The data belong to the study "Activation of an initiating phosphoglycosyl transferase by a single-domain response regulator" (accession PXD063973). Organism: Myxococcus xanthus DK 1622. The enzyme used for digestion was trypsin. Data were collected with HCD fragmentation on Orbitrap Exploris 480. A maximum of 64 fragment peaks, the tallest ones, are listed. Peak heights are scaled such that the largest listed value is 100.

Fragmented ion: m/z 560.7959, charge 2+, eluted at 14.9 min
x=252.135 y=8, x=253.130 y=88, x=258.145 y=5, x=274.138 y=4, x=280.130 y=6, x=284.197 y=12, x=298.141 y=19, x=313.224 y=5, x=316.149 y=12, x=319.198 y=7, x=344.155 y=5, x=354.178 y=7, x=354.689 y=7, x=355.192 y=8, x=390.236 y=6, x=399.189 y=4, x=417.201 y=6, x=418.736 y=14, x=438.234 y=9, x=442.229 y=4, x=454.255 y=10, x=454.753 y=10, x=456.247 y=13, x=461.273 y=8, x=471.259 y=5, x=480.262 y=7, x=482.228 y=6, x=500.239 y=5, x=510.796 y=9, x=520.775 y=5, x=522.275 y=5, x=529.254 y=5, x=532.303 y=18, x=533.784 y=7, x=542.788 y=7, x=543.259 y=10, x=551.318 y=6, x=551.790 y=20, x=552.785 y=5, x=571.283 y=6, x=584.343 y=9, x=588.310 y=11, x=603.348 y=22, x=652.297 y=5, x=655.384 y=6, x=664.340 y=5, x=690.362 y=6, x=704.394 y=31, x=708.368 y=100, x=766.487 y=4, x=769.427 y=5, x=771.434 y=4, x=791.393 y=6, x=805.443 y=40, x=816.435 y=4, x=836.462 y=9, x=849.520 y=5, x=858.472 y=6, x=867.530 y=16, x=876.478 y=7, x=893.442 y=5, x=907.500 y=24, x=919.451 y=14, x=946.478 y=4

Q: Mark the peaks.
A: {"319.198": "y3 +ATK", "390.236": "y4 +A", "461.273": "y5 +A", "603.348": "y7 +AA", "704.394": "y8 +T", "805.443": "y9 +T", "876.478": "y10 +A", "316.149": "b3 +[+42.0106]-TTA", "417.201": "b4 +T", "258.145": "y6-NH3(2+)", "858.472": "y10-H2O", "480.262": "y11-H2O(2+)", "298.141": "b3-H2O", "399.189": "b4-H2O", "500.239": "b5-H2O", "551.790": "parent-H2O(2+)", "274.138": "internal-TAT"}

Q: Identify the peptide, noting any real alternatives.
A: [+42.0106]-TTATTAAAAATK
Confidence: 99%

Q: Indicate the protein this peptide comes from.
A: Uncharacterized protein (MXAN_2457, Q1D9J3), residues 2 to 13.

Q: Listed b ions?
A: b3 and b4.